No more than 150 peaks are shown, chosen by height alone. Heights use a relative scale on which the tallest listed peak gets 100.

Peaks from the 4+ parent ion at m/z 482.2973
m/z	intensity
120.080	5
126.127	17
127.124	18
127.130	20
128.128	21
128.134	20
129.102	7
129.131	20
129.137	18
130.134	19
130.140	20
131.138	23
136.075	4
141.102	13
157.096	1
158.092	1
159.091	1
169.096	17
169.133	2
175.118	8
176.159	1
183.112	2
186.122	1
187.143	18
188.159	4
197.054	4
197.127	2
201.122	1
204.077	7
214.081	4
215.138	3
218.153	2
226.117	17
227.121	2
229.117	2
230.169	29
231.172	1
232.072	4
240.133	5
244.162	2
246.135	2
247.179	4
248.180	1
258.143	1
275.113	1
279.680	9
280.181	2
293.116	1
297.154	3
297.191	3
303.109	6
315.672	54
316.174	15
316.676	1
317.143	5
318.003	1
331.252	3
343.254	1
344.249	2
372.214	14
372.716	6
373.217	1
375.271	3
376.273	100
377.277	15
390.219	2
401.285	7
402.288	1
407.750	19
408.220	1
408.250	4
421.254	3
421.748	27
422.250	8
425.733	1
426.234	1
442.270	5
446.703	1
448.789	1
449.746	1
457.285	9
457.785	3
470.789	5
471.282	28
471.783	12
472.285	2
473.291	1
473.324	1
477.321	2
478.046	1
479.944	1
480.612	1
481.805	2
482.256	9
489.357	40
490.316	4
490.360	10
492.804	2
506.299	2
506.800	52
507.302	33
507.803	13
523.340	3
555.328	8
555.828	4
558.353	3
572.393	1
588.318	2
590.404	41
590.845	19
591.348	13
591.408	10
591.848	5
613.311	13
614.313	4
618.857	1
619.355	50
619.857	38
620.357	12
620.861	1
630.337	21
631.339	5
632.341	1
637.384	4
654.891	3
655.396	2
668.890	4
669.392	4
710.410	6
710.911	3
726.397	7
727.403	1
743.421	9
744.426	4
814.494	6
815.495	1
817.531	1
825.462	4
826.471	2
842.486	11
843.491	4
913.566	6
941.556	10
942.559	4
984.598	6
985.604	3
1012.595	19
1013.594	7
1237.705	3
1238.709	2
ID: [+229.1629]-REDLVVAPAGVTLK[+229.1629] (high)
Modified residues: a TMT 6/10/11-plex tag on the N-terminus and a TMT 6/10/11-plex tag on K14
Molecular formula: C81[13C]8H154N20[15N]2O24
Calculated mass: 1925.1715 Da
Precursor mass error: -5.9 ppm
Intensity explained: 85%
Bond coverage: 11 of 13
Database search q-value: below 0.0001
Precursor neutral mass: 1925.160 Da
Stretches of unproven order: R1-D3
Fragment annotation: 376.273 y1, 315.672 b3^2, 506.800 b7^2, 619.355 b10^2, 590.404 y3, 489.357 y2, 619.857 b10^2 13C, 507.302 b7^2 13C, 230.169 intact tag, 471.282 b6^2, 421.748 b5^2, 131.138 reporter ion, 128.128 reporter ion, 630.337 b3, 128.134 reporter ion, 129.131 reporter ion, 130.140 reporter ion, 127.130 reporter ion, 130.134 reporter ion, 590.845 b9^2, 1012.595 b7, 129.137 reporter ion, 187.143 TL-CO internal, 127.124 reporter ion, 169.096 AP internal, 126.127 reporter ion, 226.117 PAG internal, 316.174 b3^2 13C, 377.277 y1 13C, 372.214 b4^2, 507.803 b7^2 13C2, 591.348 b9^2 13C, 613.311 b3-NH3, 141.102 AP-CO internal, 620.357 b10^2 13C2, 471.783 b6^2 13C, 842.486 b5, 490.360 y2 13C, 941.556 b6, 591.408 y3 13C, 743.421 b4, 422.250 b5^2 13C, 555.328 b8^2, 1013.594 b7 13C, 129.102 GV-CO internal, 726.397 b4-NH3, 372.716 b4^2 13C, 913.566 a6, 984.598 a7, 710.410 b12-H2O^2, 814.494 a5, 591.848 b9^2 13C2, 240.133 APA internal, 631.339 b3 13C, 942.559 b6 13C, 555.828 b8^2 13C, 843.491 b5 13C, 825.462 b5-NH3, 668.890 b11^2, 744.426 b4 13C, 614.313 b3-NH3 13C, 669.392 b11^2 13C, 1237.705 b10, 297.154 APAG internal, 215.138 TL internal, 710.911 b12-H2O^2 13C, 985.604 a7 13C, 1238.709 b10 13C, 183.112 VT-H2O internal, 227.121 PAG internal 13C, 826.471 b5-NH3 13C, 197.127 TL-H2O internal, 472.285 b6^2 13C2, 229.117 DL internal, 620.861 b10^2 13C3, 157.096 GV internal, 727.403 b4-NH3 13C, 448.789 y7-H2O^2, 231.172 intact tag 13C, 817.531 y6, 426.234 PAGVT internal, 373.217 b4^2 13C2, 316.676 b3^2 13C2, 632.341 b3 13C2, 572.393 y3-H2O, 258.143 GVT internal, 201.122 VT internal, 815.495 a5 13C

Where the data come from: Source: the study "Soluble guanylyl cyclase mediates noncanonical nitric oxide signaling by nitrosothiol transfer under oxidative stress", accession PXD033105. Species in the dataset: Mus musculus and Rattus norvegicus. Proteins digested with trypsin, TMT 10-plex labelled, pooled, high-pH RP fractionated; biotinylated (formerly S-nitrosated) peptides enriched by avidin affinity; nano-LC C18 on Orbitrap, data-dependent CID MS/MS. Protease for the digest: trypsin. Acquisition was done on Q Exactive HF.